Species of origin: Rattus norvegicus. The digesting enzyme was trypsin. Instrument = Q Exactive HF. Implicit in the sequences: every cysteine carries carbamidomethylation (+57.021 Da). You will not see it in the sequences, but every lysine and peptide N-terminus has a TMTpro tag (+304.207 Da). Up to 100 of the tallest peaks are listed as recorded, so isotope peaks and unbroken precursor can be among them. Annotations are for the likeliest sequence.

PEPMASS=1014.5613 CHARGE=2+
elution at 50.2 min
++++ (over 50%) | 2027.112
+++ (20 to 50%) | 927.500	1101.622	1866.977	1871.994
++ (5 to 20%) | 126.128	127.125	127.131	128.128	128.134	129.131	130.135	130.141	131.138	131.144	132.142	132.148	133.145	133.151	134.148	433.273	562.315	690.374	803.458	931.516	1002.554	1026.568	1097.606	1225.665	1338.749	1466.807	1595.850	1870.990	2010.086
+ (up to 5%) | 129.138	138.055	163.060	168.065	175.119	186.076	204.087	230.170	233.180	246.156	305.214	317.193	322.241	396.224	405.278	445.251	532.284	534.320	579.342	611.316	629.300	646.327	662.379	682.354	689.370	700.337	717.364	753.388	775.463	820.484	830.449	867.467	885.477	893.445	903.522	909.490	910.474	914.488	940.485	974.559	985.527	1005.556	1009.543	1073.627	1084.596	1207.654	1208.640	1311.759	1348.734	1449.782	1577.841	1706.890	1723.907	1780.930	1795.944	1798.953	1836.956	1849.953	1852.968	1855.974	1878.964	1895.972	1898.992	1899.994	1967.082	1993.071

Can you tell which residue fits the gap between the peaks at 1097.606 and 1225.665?
Difference 128.059, in line with glutamine (Q) (residue mass 128.059).

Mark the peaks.
175.119 [y1], 246.156 [y2], 317.193 [y3], 445.251 [y4], 532.284 [y5], 646.327 [y6], 717.364 [y7], 830.449 [y8], 927.500 [y9], 1026.568 [y10], 1097.606 [y11], 1225.665 [y12], 1338.749 [y13], 1466.807 [y14], 1595.850 [y15], 433.273 [b1], 562.315 [b2], 690.374 [b3], 803.458 [b4], 931.516 [b5], 1002.554 [b6], 1101.622 [b7], 1311.759 [b9], 629.300 [y6-17], 700.337 [y7-17], 909.490 [y9-18], 910.474 [y9-17], 1009.543 [y10-17], 1207.654 [y12-18], 1208.640 [y12-17], 1449.782 [y14-17], 1577.841 [y15-18], 914.488 [b5-17], 985.527 [b6-17], 1084.596 [b7-17], 405.278 [a1], 534.320 [a2], 662.379 [a3], 775.463 [a4], 903.522 [a5], 974.559 [a6], 1073.627 [a7], 1005.556 [precursor-18^2+], 396.224 [int. QAVP], 611.316 [int. PIANSQ], 305.214 [cleaved tag], 126.128 [reporter ion], 127.125 [reporter ion], 127.131 [reporter ion], 128.128 [reporter ion], 128.134 [reporter ion], 129.131 [reporter ion], 129.138 [reporter ion], 130.135 [reporter ion], 130.141 [reporter ion], 131.138 [reporter ion], 131.144 [reporter ion], 132.142 [reporter ion], 132.148 [reporter ion], 133.145 [reporter ion], 133.151 [reporter ion], 134.148 [reporter ion]

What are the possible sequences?
QEQIQAVPIANSQAAR [0.99]

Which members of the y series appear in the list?
y1, y2, y3, y4, y5, y6, y7, y8, y9, y10, y11, y12, y13, y14 and y15.

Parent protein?
Plectin (Plec, P30427), residues 1370 to 1385; it is shared, with other genes numbering 1.